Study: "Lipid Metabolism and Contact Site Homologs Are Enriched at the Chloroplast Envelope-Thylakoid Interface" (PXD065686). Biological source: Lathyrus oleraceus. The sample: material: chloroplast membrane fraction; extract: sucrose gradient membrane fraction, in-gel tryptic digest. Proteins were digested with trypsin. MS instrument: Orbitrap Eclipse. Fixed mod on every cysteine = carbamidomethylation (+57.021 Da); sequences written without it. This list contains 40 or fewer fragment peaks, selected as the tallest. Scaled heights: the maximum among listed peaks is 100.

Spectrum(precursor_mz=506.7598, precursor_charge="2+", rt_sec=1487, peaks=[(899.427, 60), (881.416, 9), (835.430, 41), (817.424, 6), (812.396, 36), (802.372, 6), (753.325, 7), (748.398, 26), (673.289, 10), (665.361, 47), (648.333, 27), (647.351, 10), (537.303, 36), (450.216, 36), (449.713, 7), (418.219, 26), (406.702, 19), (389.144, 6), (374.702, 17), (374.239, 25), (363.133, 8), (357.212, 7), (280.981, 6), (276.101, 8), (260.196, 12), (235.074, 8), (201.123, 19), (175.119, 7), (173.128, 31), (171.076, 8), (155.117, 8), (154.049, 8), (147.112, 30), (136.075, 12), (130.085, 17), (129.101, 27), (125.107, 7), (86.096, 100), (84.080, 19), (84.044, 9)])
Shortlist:
1) LSM[Oxidation]QYNLK - firm
Modifications: oxidation on M3
Mass error: -0.9 ppm
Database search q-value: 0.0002
Species: Pisum sativum
Residues the ladder does not order: none
Annotation: 84.044 is immonium Q-NH3, 84.080 is immonium K-NH3, 86.096 is immonium L/I, 129.101 is y1-H2O, 130.085 is y1-NH3, 136.075 is immonium Y, 147.112 is y1, 173.128 is a2, 201.123 is b2, 235.074 is SM[Oxidation] internal, 260.196 is y2, 276.101 is M[Oxidation]Q internal, 357.212 is y3-NH3, 363.133 is SM[Oxidation]Q internal, 374.239 is y3, 374.702 is y6-CH4SO++, 406.702 is y6++, 418.219 is y7-CH4SO++, 450.216 is y7++, 537.303 is y4, 648.333 is y5-NH3, 665.361 is y5, 748.398 is y6-CH4SO, 753.325 is b6, 812.396 is y6, 835.430 is y7-CH4SO, 881.416 is y7-H2O, 899.427 is y7